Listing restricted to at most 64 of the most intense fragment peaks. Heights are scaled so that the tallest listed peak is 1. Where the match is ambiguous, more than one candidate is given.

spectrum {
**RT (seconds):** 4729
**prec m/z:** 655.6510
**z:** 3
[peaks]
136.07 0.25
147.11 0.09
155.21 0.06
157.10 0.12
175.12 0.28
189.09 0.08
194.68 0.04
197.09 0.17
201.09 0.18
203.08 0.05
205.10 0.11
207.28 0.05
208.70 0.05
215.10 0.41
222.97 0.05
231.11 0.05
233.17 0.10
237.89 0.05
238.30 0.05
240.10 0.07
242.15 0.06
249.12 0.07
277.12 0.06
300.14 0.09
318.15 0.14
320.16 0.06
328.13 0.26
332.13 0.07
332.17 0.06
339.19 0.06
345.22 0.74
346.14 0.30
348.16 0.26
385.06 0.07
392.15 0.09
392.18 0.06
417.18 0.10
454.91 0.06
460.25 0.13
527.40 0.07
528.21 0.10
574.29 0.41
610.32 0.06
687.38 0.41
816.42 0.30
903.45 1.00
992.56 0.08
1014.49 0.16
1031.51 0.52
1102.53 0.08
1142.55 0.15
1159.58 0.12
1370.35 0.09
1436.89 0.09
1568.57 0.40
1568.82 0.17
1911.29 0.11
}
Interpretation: [Acetyl]-ATMAEFIQQSEINDGIR 0.99
PTMs: acetylation on the N-terminus
Elemental formula: C83H133N23O30S
Theoretical neutral mass: 1963.9309 Da
Explained intensity: 69%
Bond coverage: 12 of 16
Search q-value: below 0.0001
Observed mass: 1963.931 Da
What each peak is:
| m/z | ion |
|---|---|
| 175.12 | y1 +R |
| 345.22 | y3 +GI |
| 460.25 | y4 +D |
| 574.29 | y5 +N |
| 687.38 | y6 +I |
| 816.42 | y7 +E |
| 903.45 | y8 +S |
| 1031.51 | y9 +Q |
| 1159.58 | y10 +Q |
| 215.10 | b2 +[Acetyl]-AT |
| 346.14 | b3 +M |
| 417.18 | b4 +A |
| 1014.49 | y9-NH3 |
| 1142.55 | y10-NH3 |
| 197.09 | b2-H2O |
| 328.13 | b3-H2O |
| 528.21 | b5-H2O |
| 318.15 | a3 |
| 201.09 | internal-AE |
| 203.08 | internal-MA |
| 242.15 | internal-IQ |
| 249.12 | internal-EF-CO |
| 277.12 | internal-EF |
| 332.13 | internal-MAE |
| 348.16 | internal-AEF |

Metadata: The sample is from Schistosoma mansoni. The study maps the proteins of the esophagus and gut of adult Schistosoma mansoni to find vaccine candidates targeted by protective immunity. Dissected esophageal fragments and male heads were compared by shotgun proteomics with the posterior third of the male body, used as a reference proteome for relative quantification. Conditions of this sample: material: esophageal fragment; time: adult, 45 days after mouse infection. Protein digestion was performed with trypsin.